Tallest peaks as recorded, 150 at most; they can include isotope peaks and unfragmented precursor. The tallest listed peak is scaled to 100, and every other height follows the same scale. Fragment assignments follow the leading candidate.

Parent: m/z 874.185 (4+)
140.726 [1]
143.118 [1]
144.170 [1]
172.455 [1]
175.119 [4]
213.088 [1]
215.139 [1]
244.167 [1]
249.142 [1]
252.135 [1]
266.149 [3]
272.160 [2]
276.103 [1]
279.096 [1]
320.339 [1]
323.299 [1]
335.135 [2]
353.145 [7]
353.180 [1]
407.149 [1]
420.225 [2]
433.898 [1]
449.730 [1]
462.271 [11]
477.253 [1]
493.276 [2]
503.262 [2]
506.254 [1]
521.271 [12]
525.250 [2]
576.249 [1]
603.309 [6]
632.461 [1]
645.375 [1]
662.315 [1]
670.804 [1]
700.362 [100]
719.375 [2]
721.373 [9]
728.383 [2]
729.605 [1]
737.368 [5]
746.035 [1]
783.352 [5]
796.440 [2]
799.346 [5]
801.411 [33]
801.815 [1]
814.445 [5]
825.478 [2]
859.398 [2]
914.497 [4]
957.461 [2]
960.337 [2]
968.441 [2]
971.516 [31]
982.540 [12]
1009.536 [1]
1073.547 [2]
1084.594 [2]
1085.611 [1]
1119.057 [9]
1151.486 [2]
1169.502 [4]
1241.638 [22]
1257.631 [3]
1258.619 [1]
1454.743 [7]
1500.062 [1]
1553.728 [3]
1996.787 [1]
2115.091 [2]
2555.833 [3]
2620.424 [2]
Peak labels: 175.12 y1, 213.09 PD internal, 215.14 TL internal, 252.14 PPG internal, 266.15 PPA internal, 272.16 GTL internal, 353.18 PPGT internal, 420.23 PAPPG internal, 462.27 PPAPV internal, 477.25 y9-H2O++, 506.25 y4, 521.27 PPGTPA internal, 525.25 b6, 603.31 y5, 700.36 y6, 721.37 b8, 801.41 y7, 914.50 y8, 971.52 y9, 1073.55 b12, 1084.59 y10, 1241.64 b14, 1454.74 y14
Assignment: GAMPPAPVPPGTPAPPGPATMM[Oxidation]PDGTLGLTPPTTER
Probability correct: 40%
Lower-ranked matches: GAMPPAPVPPGTPAPPGPATM[Oxidation]MPDGTLGLTPPTTER - 40%; GAM[Oxidation]PPAPVPPGTPAPPGPATMMPDGTLGLTPPTTER - 5%
The site of the modification is ambiguous.

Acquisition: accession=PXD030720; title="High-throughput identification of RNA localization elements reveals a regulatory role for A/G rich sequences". Sample: Mus musculus. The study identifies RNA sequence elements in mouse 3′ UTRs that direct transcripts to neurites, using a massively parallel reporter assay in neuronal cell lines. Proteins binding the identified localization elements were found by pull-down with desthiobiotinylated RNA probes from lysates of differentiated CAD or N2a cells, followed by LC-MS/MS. Sample conditions: material: RNA pull-down eluate from differentiated neuronal cell lysate; extract: desthiobiotinylated RNA affinity purification. Digested with trypsin. What were the spectra measured on? Q Exactive HF. Fragment m/z values are singly charged equivalents where a charge could be assigned, and as recorded otherwise.